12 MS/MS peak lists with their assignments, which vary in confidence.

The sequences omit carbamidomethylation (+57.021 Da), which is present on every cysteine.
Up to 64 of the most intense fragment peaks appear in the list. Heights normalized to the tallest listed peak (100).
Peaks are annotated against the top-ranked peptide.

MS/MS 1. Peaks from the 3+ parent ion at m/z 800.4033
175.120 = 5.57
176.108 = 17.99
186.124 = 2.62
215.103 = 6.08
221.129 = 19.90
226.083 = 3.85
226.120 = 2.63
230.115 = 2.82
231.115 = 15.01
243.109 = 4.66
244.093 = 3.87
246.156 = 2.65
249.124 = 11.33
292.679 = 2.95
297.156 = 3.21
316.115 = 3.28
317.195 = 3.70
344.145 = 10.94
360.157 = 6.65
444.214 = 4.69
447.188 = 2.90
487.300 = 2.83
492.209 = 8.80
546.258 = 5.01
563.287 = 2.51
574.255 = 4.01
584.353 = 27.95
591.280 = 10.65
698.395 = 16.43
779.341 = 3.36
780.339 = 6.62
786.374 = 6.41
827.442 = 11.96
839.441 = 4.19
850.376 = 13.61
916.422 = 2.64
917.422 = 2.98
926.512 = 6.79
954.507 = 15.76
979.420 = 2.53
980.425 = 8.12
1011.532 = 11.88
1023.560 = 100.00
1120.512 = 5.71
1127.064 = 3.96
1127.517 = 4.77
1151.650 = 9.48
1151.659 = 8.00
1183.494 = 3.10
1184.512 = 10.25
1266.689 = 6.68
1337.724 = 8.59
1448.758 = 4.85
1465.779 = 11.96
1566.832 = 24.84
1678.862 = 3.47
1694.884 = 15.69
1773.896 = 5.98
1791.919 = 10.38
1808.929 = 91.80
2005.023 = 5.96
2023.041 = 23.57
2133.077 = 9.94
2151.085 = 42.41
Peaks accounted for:
  175.120 y1
  221.129 a2
  226.083 int EN-H2O
  230.115 int QT
  231.115 b2-H2O
  243.109 int NQ
  244.093 int EN
  246.156 y2
  249.124 b2
  292.679 y6++
  317.195 y3
  360.157 b3-H2O
  487.300 y5
  492.209 b4
  563.287 a5
  574.255 b5-NH3
  584.353 y6
  591.280 b5
  698.395 y7
  827.442 y8
  839.441 y16-NH3++
  916.422 b8-H2O
  917.422 b8-H2O 13C
  926.512 y9
  954.507 y18++
  1011.532 y19++
  1023.560 y10
  1151.650 y11
  1266.689 y12
  1337.724 y13
  1448.758 y14-NH3
  1465.779 y14
  1566.832 y15
  1694.884 y16
  1791.919 y17-NH3
  1808.929 y17
  2005.023 y19-NH3
  2133.077 y20-H2O
  2151.085 y20
Putative peptide: FTENVNQTQADKPVENPGIAAR, 0.99

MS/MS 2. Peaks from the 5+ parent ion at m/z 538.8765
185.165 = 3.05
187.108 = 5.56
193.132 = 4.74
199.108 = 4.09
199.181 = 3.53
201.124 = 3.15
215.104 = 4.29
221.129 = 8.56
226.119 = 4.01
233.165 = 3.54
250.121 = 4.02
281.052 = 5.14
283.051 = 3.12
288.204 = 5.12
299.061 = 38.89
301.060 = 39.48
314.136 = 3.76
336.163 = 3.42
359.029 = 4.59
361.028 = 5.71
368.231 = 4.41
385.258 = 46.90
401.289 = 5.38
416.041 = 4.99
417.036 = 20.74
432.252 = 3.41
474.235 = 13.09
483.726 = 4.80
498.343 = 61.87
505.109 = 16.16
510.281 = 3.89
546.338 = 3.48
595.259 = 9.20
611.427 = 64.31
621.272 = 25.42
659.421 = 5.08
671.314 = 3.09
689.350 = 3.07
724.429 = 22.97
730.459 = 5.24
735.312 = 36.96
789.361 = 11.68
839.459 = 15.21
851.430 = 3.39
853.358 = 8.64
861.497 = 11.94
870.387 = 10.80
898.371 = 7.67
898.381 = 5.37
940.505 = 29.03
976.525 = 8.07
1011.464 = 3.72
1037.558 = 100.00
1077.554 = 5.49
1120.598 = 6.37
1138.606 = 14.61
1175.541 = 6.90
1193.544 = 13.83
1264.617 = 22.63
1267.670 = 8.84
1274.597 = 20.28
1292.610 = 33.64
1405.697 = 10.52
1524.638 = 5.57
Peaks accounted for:
  288.204 y2
  314.136 int PTD
  401.289 y3
  510.281 y8-H2O++
  724.429 y5
  839.459 y6
  940.505 y7
  1037.558 y8
  1120.598 y9-H2O
  1138.606 y9
  1175.541 b10-H2O
  1193.544 b10
  1264.617 a11
  1267.670 y10-H2O
  1274.597 b11-H2O
  1292.610 b11
  1405.697 b12
Putative peptide: M[Oxidation]AHQHDKLESVIFTPTDWHLLR, 0.85; something unlisted, 0.15

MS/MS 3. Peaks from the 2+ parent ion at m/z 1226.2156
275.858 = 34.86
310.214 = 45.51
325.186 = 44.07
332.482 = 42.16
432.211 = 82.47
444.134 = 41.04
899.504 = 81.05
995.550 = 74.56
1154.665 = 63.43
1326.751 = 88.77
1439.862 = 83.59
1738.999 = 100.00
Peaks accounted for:
  310.214 b3
  325.186 int PVQ
  899.504 b8
  995.550 b9-NH3
  1154.665 y11
  1326.751 y13
  1439.862 y14
Putative peptide: IPVQYLANLLTAGDTQPVLLALK, 0.60; something unlisted, 0.40

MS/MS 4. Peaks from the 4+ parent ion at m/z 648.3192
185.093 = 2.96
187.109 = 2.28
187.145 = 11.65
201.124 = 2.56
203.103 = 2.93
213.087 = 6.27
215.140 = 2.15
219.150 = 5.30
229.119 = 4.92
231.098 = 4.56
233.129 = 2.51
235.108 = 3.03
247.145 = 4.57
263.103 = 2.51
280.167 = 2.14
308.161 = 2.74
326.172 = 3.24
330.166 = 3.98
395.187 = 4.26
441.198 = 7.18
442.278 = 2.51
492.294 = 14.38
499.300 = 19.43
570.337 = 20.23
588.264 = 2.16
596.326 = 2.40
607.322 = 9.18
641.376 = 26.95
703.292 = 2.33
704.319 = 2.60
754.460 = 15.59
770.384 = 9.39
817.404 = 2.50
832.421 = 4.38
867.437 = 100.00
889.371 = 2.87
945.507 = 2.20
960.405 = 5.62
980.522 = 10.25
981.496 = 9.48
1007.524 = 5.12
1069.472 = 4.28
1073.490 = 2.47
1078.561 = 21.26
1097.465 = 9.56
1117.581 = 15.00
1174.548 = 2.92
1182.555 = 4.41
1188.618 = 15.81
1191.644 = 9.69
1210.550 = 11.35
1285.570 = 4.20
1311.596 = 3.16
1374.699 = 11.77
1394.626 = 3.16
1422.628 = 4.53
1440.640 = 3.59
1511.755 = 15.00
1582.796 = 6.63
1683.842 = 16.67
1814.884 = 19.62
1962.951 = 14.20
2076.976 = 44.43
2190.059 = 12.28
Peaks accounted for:
  187.145 int TI-CO
  201.124 int VE-CO
  203.103 int ET-CO
  213.087 int ET-H2O
  215.140 int TI
  229.119 int VE
  231.098 int ET
  235.108 int DF-CO
  263.103 int DF
  330.166 int VET
  395.187 int AHW
  492.294 y4
  607.322 y5
  770.384 y6
  867.437 y7
  980.522 y8
  1117.581 y9
  1188.618 y10
  1374.699 y11
  1511.755 y12
  1582.796 y13
  1683.842 y14
  1814.884 y15
  2076.976 y17
  2190.059 y18
Putative peptide: AVETIDFMTAHWAHLPYDFLGR, 0.99

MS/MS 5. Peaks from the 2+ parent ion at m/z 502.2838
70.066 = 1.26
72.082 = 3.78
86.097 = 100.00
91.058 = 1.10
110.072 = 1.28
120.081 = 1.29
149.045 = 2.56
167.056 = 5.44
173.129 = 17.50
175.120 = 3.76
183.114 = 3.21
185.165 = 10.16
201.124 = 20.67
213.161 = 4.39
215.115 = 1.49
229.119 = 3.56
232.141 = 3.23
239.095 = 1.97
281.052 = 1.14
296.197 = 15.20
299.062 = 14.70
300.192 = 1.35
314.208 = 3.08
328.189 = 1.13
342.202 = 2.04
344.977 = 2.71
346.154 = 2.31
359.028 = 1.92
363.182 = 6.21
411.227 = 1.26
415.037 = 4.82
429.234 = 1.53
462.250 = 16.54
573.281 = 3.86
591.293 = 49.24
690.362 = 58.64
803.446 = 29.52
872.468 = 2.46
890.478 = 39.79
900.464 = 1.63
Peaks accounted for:
  72.082 imm(V)
  86.097 imm(L/I)
  173.129 a2
  175.120 y1
  183.114 b2-H2O
  185.165 int IV-CO
  201.124 b2
  213.161 int IV
  215.115 y2-NH3
  229.119 int VE
  232.141 y2
  296.197 b3-H2O
  300.192 int SIV
  314.208 b3
  328.189 int VEV
  342.202 int IVE
  346.154 y3-NH3
  363.182 y3
  429.234 int SIVE
  462.250 y4
  573.281 y5-H2O
  591.293 y5
  690.362 y6
  803.446 y7
  872.468 y8-H2O
  890.478 y8
Putative peptide: ISIVEVMGR, 0.99

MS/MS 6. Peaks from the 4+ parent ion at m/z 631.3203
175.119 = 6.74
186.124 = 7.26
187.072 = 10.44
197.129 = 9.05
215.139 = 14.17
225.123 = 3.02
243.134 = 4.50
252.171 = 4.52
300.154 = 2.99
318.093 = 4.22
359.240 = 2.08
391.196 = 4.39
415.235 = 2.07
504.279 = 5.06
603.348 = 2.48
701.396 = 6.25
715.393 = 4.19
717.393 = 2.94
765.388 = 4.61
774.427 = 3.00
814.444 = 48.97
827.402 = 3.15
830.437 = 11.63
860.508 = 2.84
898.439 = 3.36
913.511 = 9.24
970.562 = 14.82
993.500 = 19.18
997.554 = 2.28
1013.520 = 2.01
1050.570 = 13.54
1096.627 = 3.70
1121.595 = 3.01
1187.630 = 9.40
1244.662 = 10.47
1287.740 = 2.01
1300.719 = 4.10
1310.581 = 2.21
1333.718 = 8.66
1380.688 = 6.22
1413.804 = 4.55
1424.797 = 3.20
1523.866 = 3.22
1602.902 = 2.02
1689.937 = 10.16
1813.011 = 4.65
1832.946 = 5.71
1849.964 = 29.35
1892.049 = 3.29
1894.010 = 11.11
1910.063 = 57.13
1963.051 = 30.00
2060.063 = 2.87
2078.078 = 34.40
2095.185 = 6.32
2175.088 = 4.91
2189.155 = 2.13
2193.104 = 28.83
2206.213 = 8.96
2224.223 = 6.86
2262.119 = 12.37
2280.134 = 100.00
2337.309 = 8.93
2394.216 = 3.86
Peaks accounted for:
  175.119 y1
  197.129 int PV
  215.139 a2
  225.123 b2-H2O
  243.134 b2
  318.093 int SDD
  715.393 y6
  970.562 y8
  993.500 b17-H2O++
  1333.718 y11
  1602.902 y13
  1689.937 y14
  1832.946 y15-NH3
  1849.964 y15
  1963.051 y16
  2060.063 y17-H2O
  2078.078 y17
  2175.088 y18-H2O
  2193.104 y18
  2262.119 y19-H2O
  2280.134 y19
Putative peptide: ELSDDLCSLRPHEVRPVLACR, 0.99

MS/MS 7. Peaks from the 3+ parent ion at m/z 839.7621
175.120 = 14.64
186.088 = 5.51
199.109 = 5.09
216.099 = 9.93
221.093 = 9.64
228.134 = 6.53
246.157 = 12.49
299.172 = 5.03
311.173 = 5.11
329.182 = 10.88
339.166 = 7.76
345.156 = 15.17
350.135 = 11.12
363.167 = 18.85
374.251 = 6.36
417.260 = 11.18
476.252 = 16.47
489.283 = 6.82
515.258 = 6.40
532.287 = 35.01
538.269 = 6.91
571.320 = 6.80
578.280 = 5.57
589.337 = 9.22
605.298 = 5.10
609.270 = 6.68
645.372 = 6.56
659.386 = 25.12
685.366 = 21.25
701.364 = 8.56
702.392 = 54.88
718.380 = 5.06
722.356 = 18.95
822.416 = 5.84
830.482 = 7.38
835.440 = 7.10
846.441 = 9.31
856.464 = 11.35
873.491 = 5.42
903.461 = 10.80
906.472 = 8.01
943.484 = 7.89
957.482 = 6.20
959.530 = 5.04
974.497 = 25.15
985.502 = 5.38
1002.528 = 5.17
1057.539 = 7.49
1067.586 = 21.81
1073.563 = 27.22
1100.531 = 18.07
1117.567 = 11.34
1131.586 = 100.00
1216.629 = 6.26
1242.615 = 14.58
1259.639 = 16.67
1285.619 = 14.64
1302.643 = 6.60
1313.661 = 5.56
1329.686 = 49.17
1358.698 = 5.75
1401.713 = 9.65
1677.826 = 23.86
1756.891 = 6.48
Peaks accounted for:
  175.120 y1
  299.172 b3
  856.464 y8-H2O
  985.502 y9-NH3
  1002.528 y9
  1073.563 y10
  1285.619 b12-NH3
  1302.643 b12
  1756.891 b17
Putative peptide: AVQAITPYLEESAAAQLAVAEESR, 0.90

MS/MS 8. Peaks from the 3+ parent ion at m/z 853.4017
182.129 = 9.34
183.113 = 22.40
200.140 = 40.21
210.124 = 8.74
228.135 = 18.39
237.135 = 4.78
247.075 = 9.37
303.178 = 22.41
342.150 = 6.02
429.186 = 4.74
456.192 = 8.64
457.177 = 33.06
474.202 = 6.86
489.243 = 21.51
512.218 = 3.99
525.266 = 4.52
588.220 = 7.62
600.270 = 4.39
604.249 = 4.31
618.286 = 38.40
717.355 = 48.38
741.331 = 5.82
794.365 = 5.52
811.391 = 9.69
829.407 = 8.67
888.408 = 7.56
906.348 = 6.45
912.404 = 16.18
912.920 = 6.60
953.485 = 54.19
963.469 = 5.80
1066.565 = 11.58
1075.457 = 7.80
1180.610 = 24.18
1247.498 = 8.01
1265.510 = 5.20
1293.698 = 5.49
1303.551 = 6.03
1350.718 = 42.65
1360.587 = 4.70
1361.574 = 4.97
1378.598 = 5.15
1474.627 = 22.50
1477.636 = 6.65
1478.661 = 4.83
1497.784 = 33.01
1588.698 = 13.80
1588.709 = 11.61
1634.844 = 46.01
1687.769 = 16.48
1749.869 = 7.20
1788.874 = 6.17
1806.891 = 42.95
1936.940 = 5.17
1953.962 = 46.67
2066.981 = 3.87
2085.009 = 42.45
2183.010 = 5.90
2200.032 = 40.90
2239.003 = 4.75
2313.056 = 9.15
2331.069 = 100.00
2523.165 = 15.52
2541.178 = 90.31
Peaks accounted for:
  200.140 a2
  210.124 b2-H2O
  228.135 b2
  237.135 int VH
  247.075 int MD
  303.178 y2
  342.150 b3-NH3
  456.192 b4-H2O
  457.177 b4-NH3
  474.202 b4
  489.243 y4
  588.220 b5-NH3
  600.270 y5-H2O
  618.286 y5
  717.355 y6
  794.365 b14-H2O++
  906.348 b8-H2O
  912.920 b16-NH3++
  953.485 y8
  1066.565 y9
  1180.610 y10
  1247.498 b11-H2O
  1265.510 b11
  1293.698 y11
  1350.718 y12
  1360.587 b12-H2O
  1361.574 b12-NH3
  1378.598 b12
  1474.627 b13-H2O
  1497.784 y13
  1588.698 b14-NH3
  1634.844 y14
  1687.769 b15-NH3
  1749.869 y15
  1788.874 y16-H2O
  1806.891 y16
  1936.940 y17-NH3
  1953.962 y17
  2066.981 y18-H2O
  2085.009 y18
  2183.010 y19-NH3
  2200.032 y19
  2239.003 b20-NH3
  2313.056 y20-H2O
  2331.069 y20
Putative peptide: QVMDMFGDHFGLNIVHVEGEQR, 0.99

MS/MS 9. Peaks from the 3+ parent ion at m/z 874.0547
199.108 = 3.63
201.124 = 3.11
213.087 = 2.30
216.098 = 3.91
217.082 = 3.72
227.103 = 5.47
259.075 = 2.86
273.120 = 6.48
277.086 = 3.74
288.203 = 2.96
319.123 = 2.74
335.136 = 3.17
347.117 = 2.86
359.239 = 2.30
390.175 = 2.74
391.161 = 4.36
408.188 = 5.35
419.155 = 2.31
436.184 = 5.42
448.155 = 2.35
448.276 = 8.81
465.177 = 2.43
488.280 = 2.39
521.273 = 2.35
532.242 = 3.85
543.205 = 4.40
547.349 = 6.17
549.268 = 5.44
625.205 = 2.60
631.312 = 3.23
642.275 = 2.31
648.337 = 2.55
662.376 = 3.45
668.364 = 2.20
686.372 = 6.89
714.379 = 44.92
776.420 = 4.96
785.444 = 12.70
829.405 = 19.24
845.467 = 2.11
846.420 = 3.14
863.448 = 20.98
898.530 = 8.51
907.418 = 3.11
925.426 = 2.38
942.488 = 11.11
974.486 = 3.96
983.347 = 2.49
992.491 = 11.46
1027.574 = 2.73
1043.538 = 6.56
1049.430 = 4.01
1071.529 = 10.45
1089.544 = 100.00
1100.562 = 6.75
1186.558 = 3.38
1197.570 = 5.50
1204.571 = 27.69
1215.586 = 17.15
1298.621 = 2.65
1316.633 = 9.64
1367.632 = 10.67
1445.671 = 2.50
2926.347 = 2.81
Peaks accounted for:
  199.108 int PE-CO
  213.087 int DP
  216.098 b2
  217.082 int ES
  227.103 int PE
  273.120 b3
  319.123 int CW-CO
  335.136 int NGY
  347.117 int CW
  408.188 a4
  419.155 b4-NH3
  436.184 b4
  448.276 y4
  465.177 int WYD
  521.273 a5
  532.242 b5-NH3
  543.205 int PESND
  547.349 y5
  549.268 b5
  625.205 int CWYD
  631.312 b6-NH3
  642.275 int PESNDV
  648.337 b6
  662.376 y6
  776.420 y7
  846.420 y8-NH3
  863.448 y8
  907.418 b9
  974.486 y9-H2O
  992.491 y9
  1049.430 b10-H2O
  1071.529 y10-H2O
  1089.544 y10
  1186.558 y11-H2O
  1204.571 y11
  1367.632 y12
Putative peptide: TNGYIVDGSCWYDPESNDVSTLK, 0.99

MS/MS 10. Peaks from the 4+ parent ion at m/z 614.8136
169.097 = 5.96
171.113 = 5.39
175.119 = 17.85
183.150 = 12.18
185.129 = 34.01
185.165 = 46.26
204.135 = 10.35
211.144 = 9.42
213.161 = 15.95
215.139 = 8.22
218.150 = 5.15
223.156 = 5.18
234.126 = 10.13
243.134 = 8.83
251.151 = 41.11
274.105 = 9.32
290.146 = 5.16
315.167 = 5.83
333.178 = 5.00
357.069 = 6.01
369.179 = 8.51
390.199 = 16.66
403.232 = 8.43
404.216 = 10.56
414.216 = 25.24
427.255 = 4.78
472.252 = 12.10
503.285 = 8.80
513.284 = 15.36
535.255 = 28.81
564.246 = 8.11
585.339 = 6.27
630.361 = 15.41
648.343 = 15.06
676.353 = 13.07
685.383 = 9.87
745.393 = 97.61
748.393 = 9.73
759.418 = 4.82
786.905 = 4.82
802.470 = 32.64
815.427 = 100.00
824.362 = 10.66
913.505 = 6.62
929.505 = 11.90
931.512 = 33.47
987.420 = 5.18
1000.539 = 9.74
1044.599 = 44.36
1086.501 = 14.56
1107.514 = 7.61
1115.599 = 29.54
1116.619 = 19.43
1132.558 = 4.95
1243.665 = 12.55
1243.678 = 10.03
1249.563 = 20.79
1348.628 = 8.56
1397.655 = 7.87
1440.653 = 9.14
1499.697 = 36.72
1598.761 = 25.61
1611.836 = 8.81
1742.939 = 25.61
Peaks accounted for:
  204.135 y2
  223.156 a2
  251.151 b2
  315.167 y3-H2O
  333.178 y3
  404.216 y4
  414.216 b3
  513.284 b4
  535.255 y5
  564.246 int PHVDD
  648.343 y6
  676.353 b5
  745.393 y7
  1499.697 b12
  1598.761 b13
Putative peptide: LHYVYPYPHVDDVIPLMAEGK, 0.99

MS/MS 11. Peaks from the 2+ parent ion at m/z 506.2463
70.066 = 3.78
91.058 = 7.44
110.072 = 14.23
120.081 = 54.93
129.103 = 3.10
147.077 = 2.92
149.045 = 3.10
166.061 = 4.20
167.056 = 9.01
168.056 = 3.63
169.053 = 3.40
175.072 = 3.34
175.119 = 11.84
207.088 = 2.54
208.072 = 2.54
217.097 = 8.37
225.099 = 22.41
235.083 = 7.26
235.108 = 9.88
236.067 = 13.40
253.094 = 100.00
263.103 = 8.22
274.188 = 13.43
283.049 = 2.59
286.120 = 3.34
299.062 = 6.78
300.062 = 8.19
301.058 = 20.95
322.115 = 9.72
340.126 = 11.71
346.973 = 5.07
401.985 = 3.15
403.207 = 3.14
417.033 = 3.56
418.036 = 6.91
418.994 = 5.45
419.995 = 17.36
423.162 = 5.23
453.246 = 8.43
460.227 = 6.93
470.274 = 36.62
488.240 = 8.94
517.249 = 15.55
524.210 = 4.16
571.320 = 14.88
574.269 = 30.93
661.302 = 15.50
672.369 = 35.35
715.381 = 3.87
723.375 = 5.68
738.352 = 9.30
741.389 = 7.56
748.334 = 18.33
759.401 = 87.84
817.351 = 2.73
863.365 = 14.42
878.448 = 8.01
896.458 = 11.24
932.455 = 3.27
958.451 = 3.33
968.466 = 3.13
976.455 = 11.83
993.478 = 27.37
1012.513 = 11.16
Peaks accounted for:
  70.066 imm(P)
  110.072 imm(H)
  175.119 y1
  225.099 a2
  235.083 b2-H2O
  253.094 b2
  322.115 b3-H2O
  340.126 b3
  423.162 b4-H2O
  453.246 y4-NH3
  470.274 y4
  524.210 b5-H2O
  571.320 y5
  672.369 y6
  741.389 y7-H2O
  759.401 y7
  878.448 y8-H2O
  896.458 y8
Putative peptide: DHSTTPPTR, 0.99

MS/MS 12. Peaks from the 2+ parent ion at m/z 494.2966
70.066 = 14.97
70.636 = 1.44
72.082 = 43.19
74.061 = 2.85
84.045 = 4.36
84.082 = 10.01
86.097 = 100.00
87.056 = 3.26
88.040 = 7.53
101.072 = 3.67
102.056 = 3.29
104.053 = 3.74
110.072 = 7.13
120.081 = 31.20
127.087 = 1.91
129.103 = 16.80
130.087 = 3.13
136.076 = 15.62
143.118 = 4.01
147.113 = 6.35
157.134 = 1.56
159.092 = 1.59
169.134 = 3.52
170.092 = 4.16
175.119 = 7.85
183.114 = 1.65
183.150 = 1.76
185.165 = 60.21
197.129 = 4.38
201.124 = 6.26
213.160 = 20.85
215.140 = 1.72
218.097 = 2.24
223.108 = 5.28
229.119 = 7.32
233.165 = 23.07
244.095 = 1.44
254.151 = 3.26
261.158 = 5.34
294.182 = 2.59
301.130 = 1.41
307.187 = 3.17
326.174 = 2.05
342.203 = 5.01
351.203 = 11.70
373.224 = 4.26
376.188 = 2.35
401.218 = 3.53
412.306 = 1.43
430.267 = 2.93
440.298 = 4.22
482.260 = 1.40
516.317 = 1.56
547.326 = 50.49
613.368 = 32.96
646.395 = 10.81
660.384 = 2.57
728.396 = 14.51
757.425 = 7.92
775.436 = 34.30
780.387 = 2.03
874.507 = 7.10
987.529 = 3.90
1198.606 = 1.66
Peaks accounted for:
  70.066 imm(P)
  72.082 imm(V)
  84.045 imm(E-H2O)
  84.082 imm(K-NH3)
  86.097 imm(L/I)
  102.056 imm(E)
  120.081 imm(F)
  129.103 y1-H2O
  130.087 y1-NH3
  147.113 y1
  169.134 int VP-CO
  185.165 a2
  197.129 int VP
  201.124 int VE-CO
  213.160 b2
  229.119 int VE
  254.151 int PVG
  294.182 y2
  326.174 int EVP
  342.203 b3
  351.203 y3
  401.218 int PVGF
  547.326 y5
  646.395 y6
  757.425 y7-H2O
  775.436 y7
  874.507 y8
Putative peptide: LVEVPVGFK, 0.99

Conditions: This one is from Enterobacter cloacae. The peptides come from proteins digested with trypsin. The peptides were measured on Q Exactive Plus. Processing: isotope clusters collapsed and converted to charge 1; other peaks left as measured.